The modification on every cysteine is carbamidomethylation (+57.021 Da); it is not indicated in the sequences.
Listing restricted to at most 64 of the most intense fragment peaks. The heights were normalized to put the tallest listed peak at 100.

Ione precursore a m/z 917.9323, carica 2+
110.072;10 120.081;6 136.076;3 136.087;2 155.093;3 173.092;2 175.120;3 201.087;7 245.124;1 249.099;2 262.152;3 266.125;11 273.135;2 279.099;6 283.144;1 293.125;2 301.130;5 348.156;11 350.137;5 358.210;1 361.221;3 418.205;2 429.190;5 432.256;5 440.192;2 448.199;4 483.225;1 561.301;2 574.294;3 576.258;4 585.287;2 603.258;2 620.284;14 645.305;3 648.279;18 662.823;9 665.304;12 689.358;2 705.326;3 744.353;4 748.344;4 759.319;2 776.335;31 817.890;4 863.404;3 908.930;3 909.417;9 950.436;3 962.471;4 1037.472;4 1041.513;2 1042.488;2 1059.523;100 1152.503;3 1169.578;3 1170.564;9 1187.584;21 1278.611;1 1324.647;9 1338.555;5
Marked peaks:
m/z 175.120: y1 +R
m/z 262.152: y2 +S
m/z 361.221: y3 +V
m/z 432.256: y4 +A
m/z 561.301: y5 +E
m/z 689.358: y6 +Q
m/z 962.471: y8 +WS
m/z 1059.523: y9 +P
m/z 1187.584: y10 +Q
m/z 1324.647: y11 +H
m/z 662.823: y11^2+
m/z 744.353: y12^2+ +Y
m/z 817.890: y13^2+ +F
m/z 201.087: b2 +AE
m/z 348.156: b3 +F
m/z 648.279: b5 +YH
m/z 776.335: b6 +Q
m/z 245.124: y2-NH3
m/z 1041.513: y9-H2O
m/z 1042.488: y9-NH3
m/z 1169.578: y10-H2O
m/z 1170.564: y10-NH3
m/z 585.287: y10-H2O^2+
m/z 759.319: b6-NH3
m/z 173.092: a2
m/z 620.284: a5
m/z 748.344: a6
m/z 908.930: p-H2O^2+
m/z 909.417: p-NH3^2+
m/z 266.125: HQ internal
m/z 273.135: YH-CO internal
m/z 301.130: YH internal
m/z 429.190: YHQ internal
m/z 448.199: FYH internal
m/z 576.258: FYHQ internal
m/z 110.072: immonium H
m/z 120.081: immonium F
m/z 136.076: immonium Y
Candidates, best first:
  AEFYHQPWSQEAVSR [very strong, 99%]
PTMs: none; Molecular formula: C83H115N23O25; Calculated monoisotopic mass: 1833.8434 Da; Precursor error: +3.6 ppm; Bonds covered: 12 of 14; Source protein: SWI/SNF-related matrix-associated actin-dependent regulator of chromatin subfamily D member 3 (SMARCD3, Q6STE5); Position in protein: 447-461; Protein's organism: Homo sapiens; Measured neutral mass: 1833.850 Da; Order not shown by the fragments: A1-E2, W8-S9

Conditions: Species sampled: Homo sapiens. The enzyme used for digestion was trypsin. The fragmentation method was HCD.